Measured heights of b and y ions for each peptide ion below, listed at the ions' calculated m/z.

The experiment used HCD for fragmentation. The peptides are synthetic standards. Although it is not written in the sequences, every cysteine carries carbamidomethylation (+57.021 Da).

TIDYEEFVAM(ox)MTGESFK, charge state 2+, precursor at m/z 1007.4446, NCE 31
(147.113 150) [y1]
(215.139 400) [b2]
(294.181 160) [y2]
(330.166 750) [b3]
(381.213 300) [y3]
(493.229 80) [b4]
(510.256 90) [y4]
(567.277 460) [y5]
(622.272 120) [b5]
(668.325 410) [y6]
(751.314 110) [b6]
(799.365 430) [y7]
(898.383 30) [b7]
(946.401 360) [y8]
(1017.438 1000) [y9]
(1116.506 460) [y10]
(1263.575 370) [y11]
(1392.617 270) [y12]
(1521.660 120) [y13]
(1799.750 60) [y15]

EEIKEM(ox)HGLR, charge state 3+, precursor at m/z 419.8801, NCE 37
(175.119 400) [y1]
(241.645 370) [y4++]
(259.092 70) [b2]
(288.203 80) [y2]
(315.163 30) [y5++]
(345.224 1000) [y3]
(379.684 30) [y6++]
(443.732 190) [y7++]
(482.283 480) [y4]
(500.271 50) [b4]
(629.319 70) [y5]
(758.361 120) [y6]
(886.456 10) [y7]

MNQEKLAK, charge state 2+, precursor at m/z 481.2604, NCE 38
(147.113 1000) [y1]
(218.150 630) [y2]
(246.091 290) [b2]
(331.234 410) [y3]
(374.149 100) [b3]
(415.740 120) [y7++]
(459.329 360) [y4]
(503.192 70) [b4]
(588.372 400) [y5]
(716.430 360) [y6]
(744.371 100) [b6]
(830.473 510) [y7]

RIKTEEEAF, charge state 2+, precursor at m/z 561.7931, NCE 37
(166.086 1000) [y1]
(237.123 350) [y2]
(250.171 40) [b4++]
(270.192 270) [b2]
(379.214 160) [b6++]
(398.287 180) [b3]
(443.735 250) [b7++]
(479.254 230) [b8++]
(499.335 80) [b4]
(628.378 320) [b5]
(757.420 440) [b6]
(886.463 660) [b7]
(957.500 180) [b8]

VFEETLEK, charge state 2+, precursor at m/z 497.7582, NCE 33
(147.113 190) [y1]
(247.144 210) [b2]
(276.155 260) [y2]
(376.187 20) [b3]
(389.239 210) [y3]
(448.224 60) [y7++]
(490.287 300) [y4]
(619.330 350) [y5]
(748.372 1000) [y6]
(895.441 660) [y7]